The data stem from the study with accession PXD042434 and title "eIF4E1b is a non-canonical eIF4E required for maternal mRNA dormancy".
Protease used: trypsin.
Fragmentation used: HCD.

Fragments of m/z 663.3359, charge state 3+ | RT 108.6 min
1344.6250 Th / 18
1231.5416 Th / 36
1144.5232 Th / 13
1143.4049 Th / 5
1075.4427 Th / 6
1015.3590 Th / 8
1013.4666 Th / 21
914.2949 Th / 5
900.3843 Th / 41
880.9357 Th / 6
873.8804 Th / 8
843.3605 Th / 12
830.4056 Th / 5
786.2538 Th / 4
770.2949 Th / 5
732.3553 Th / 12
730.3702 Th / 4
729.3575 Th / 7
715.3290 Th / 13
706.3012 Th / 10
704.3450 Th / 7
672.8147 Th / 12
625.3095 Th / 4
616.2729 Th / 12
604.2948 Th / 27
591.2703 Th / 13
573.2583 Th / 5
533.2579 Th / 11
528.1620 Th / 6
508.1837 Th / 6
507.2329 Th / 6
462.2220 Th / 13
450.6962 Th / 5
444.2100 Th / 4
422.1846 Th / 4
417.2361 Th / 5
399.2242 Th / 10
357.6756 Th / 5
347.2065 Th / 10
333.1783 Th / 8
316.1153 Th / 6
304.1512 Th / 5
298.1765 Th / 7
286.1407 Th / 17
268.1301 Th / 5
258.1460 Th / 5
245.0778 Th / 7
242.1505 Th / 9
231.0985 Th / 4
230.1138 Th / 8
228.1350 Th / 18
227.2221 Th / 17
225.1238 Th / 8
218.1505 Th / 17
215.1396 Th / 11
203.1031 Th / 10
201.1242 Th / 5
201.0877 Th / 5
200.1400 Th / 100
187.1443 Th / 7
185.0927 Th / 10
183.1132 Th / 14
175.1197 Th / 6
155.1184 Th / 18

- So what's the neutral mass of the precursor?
  Neutral mass: 1986.986 Da; formula: (m/z − 1.00728) × 3.

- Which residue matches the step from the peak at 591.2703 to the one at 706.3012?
  A residue mass of 115.0269, that of aspartate (D), matches the observed gap of 115.0309.

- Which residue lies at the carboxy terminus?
  Arginine (R)

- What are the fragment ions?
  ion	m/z
y1	175.12
int LS-H2O	183.11
int TT-H2O	185.09
int IT-CO	187.14
a2	200.14
int LS	201.12
int TT	203.10
int IT	215.14
b2	228.14
int DE	245.08
int TTT-H2O	286.14
int TTT	304.15
int EDA	316.12
y3	347.21
int ITTT	417.24
y7 2+	422.18
y8 2+	450.70
y9 2+	507.23
y5-H2O	573.26
y5	591.27
y11 2+	616.27
y12 2+	672.81
y6	706.30
y13 2+	729.36
y15 2+	830.41
y7	843.36
y16 2+	880.94
y8	900.38
y9	1013.47
y11	1231.54
y12	1344.63

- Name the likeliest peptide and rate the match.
  NITTTLLSMLGHDEDATR
Chance of being right: 0.90
Not ruled out: none

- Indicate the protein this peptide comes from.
  Stalled ribosome sensor GCN1 (gcn1, A0AC58G8S1), residues 2422 to 2439.

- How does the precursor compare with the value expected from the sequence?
  m/z (calc) = 663.3300; error = +9.0 ppm.

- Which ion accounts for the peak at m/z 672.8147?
  The signal at m/z 672.8147 corresponds to y12 2+, namely the last 12 residues (LSMLGHDEDATR), charge 2+.